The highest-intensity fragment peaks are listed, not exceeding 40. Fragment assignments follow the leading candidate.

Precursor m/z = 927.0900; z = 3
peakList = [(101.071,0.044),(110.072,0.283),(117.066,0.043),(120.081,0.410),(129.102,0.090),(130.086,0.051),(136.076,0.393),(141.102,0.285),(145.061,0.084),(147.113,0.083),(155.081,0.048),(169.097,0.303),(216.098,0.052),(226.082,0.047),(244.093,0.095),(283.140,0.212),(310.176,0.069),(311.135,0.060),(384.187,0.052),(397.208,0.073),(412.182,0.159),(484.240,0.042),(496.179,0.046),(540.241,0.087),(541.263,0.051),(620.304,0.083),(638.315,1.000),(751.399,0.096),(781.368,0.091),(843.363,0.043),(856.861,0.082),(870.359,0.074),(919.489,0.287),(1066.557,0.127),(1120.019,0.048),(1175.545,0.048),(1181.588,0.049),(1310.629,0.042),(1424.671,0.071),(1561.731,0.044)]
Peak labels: 147.113 = y(1) | 310.176 = y(2) | 397.208 = y(3) | 484.240 = y(4) | 541.263 = y(5) | 638.315 = y(6) | 751.399 = y(7) | 919.489 = y(9) | 1066.557 = y(10) | 1181.588 = y(11) | 1310.629 = y(12) | 1424.671 = y(13) | 1561.731 = y(14) | 781.368 = y(14)^2+ | 1120.019 = y(20)^2+ | 169.097 = b(2) | 283.140 = b(3) | 412.182 = b(4) | 540.241 = b(5) | 870.359 = b(8) | 856.861 = b(15)^2+ | 129.102 = y(1)-18 | 130.086 = y(1)-17 | 620.304 = y(6)-18 | 1175.545 = y(21)-17^2+ | 141.102 = a(2) | 384.187 = a(4) | 117.066 = internal GS-28 | 145.061 = internal GS | 155.081 = internal PG | 216.098 = internal QS | 226.082 = internal NE-18 | 244.093 = internal NE | 496.179 = internal HNED | 101.071 = immonium Q | 110.072 = immonium H | 120.081 = immonium F | 136.076 = immonium Y
Assignment: PANEQSQDFSIHNEDFPALPGSSYK via the M+1 peak - 90%
Theoretical neutral mass: 2777.2569 Da; Organism: Homo sapiens; Neutral mass: 2778.248 Da (M+1 peak); Order taken from the database: P1-A2, S6-D8, F9-I11, P17-A18

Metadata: The sample was prepared from Homo sapiens. The proteins underwent trypsin digestion. Fragmentation by HCD.